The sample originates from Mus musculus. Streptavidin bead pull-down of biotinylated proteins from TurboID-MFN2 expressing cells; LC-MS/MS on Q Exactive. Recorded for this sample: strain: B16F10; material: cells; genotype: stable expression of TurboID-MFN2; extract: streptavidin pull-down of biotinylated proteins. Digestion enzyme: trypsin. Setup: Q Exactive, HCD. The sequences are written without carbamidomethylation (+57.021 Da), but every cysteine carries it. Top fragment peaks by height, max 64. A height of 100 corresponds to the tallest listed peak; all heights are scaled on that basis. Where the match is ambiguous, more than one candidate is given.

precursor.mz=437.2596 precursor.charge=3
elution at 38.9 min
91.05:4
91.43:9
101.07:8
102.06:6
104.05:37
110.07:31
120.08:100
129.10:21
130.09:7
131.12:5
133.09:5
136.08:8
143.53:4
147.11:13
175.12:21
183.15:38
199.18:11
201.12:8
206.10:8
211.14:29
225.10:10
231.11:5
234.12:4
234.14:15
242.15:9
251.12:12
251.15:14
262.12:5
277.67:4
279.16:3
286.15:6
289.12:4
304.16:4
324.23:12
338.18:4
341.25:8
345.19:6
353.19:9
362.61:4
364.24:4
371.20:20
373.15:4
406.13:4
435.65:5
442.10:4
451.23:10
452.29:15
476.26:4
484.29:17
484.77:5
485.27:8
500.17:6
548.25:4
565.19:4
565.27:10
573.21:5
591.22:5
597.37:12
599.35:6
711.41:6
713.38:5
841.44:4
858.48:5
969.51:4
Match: PLIQFNLLHSK - 99%
Molecular formula: C62H100N16O15; Theoretical neutral mass: 1308.7554 Da; Share of listed intensity explained: 62%; Bonds covered: 9 of 10; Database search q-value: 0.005; Protein: AP-2 complex subunit alpha-2 (Ap2a2, P17427); Residues: 518-528; Organism: Mus musculus; Precursor neutral mass: 1308.757 Da; Stretches of unproven order: P1-L2
Explained peaks:
imm(Q): 101.07
imm(H): 110.07
imm(F): 120.08
y1-H2O: 129.10
y1-NH3: 130.09
y1: 147.11
a2: 183.15
b2: 211.14
int HS: 225.10
int FN-CO: 234.12
y2: 234.14
int IQ: 242.15
int LH: 251.15
int FN: 262.12
b3: 324.23
int LHS: 338.18
y3-H2O: 353.19
int LLH: 364.24
y3: 371.20
b4: 452.29
y4: 484.29
y8-H2O++: 484.77
y5: 597.37
b5: 599.35
y6: 711.41
y7: 858.48
y8-NH3: 969.51